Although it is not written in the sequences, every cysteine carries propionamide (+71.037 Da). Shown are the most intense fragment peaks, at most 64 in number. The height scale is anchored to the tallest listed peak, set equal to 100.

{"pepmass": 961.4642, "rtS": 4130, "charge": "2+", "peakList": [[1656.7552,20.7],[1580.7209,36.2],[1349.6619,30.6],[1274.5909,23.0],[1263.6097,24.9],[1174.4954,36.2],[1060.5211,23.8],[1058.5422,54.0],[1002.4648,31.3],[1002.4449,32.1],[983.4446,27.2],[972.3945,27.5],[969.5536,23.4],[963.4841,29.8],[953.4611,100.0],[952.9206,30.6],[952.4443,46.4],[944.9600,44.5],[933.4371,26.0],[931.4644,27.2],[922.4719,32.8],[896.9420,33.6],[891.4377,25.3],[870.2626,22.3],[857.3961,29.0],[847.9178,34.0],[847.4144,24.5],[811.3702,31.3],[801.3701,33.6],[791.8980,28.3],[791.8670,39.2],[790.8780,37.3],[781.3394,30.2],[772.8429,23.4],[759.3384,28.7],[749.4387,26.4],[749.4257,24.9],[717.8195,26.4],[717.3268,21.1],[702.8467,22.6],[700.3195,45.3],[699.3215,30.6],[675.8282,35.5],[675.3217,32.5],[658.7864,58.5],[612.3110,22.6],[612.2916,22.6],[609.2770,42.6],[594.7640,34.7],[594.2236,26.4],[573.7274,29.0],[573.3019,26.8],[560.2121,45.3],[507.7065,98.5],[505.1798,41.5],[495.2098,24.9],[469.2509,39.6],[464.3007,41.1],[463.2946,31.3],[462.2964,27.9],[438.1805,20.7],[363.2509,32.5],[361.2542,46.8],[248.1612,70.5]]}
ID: [Formyl]-TVIGCSGFHGDCLTLTK
Reliability: 0.70
Not ruled out: T[Formyl]VIGCSGFHGDCLTLTK (0.20)
Protein: Proteasome subunit beta type-1 (PSMB1, P20618)
Organism: Homo sapiens
Neutral mass: 1920.914 Da
Ion assignments under the best match: 248.1612 y2 | 1058.5422 y9 | 952.4443 precursor-H2O 2+ | 790.8780 y14 2+ | 1580.7209 y14 | 675.8282 y12 2+ M+1 | 847.9178 y15 2+ M+1 | 896.9420 y16 2+ | 675.3217 y12 2+ | 699.3215 b7-H2O | 1349.6619 y12 | 781.3394 b14 2+ | 462.2964 y4 | 983.4446 b9-H2O | 749.4257 y6 | 847.4144 y15 2+ | 717.3268 b7 | 1656.7552 b15-H2O

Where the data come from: Source organism: Homo sapiens. Recorded for this sample: material: cerebral cortex; clinical group: chronic traumatic encephalopathy; extract: sarkosyl-insoluble fraction. The peptides result from digestion with trypsin. Analysis was carried out on timsTOF Pro.